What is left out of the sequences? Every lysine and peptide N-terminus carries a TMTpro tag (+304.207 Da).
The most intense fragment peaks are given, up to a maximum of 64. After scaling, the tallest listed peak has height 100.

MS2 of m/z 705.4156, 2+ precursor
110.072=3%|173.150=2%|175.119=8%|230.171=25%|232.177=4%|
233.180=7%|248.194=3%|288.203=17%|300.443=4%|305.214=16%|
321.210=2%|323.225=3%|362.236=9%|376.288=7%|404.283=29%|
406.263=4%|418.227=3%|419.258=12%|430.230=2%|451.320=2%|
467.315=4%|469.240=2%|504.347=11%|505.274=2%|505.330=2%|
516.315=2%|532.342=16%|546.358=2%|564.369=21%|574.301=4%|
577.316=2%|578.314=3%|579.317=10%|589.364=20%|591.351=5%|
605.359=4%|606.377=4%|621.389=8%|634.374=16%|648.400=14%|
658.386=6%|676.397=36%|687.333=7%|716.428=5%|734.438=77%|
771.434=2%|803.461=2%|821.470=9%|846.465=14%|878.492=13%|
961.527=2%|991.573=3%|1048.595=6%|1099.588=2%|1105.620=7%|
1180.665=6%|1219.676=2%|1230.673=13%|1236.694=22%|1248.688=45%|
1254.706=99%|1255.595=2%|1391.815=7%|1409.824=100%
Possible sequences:
- GGLGSP(ox)GP(ox)K (highly likely, 90%)
Share of listed intensity explained: 51%
Protein match: Collagen alpha-1(III) chain (COL3A1, P02461)
Protein positions: 732-740
Order not fixed by the main ion series: none
Fragment annotation:
110.072=3% (?)|173.150=2% (?)|175.119=8% (?)|230.171=25% (?)|232.177=4% (?)|
233.180=7% (?)|248.194=3% (?)|288.203=17% (?)|300.443=4% (?)|305.214=16% (whole tag)|
321.210=2% (?)|323.225=3% (?)|362.236=9% (b1)|376.288=7% (?)|404.283=29% (?)|
406.263=4% (?)|418.227=3% (?)|419.258=12% (b2)|430.230=2% (?)|451.320=2% (y1)|
467.315=4% (?)|469.240=2% (?)|504.347=11% (a3)|505.274=2% (?)|505.330=2% (?)|
516.315=2% (?)|532.342=16% (b3)|546.358=2% (y2-H2O)|564.369=21% (y2)|574.301=4% (?)|
577.316=2% (?)|578.314=3% (?)|579.317=10% (?)|589.364=20% (b4)|591.351=5% (?)|
605.359=4% (?)|606.377=4% (?)|621.389=8% (y3)|634.374=16% (?)|648.400=14% (a5)|
658.386=6% (b5-H2O)|676.397=36% (b5)|687.333=7% (?)|716.428=5% (y4-H2O)|734.438=77% (y4)|
771.434=2% (b6-H2O)|803.461=2% (y5-H2O)|821.470=9% (y5)|846.465=14% (b7)|878.492=13% (y6)|
961.527=2% (?)|991.573=3% (y7)|1048.595=6% (y8)|1099.588=2% (?)|1105.620=7% (?)|
1180.665=6% (?)|1219.676=2% (?)|1230.673=13% (?)|1236.694=22% (?)|1248.688=45% (?)|
1254.706=99% (?)|1255.595=2% (?)|1391.815=7% (?)|1409.824=100% (parent)

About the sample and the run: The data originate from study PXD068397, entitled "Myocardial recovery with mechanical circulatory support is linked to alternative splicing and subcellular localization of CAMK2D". Source species: Homo sapiens. Protein cleavage by trypsin. Tandem mass spectra were obtained on Q Exactive HF-X. These are deconvoluted peaks, so an ion of higher charge, the precursor included, can appear at its 1+ m/z.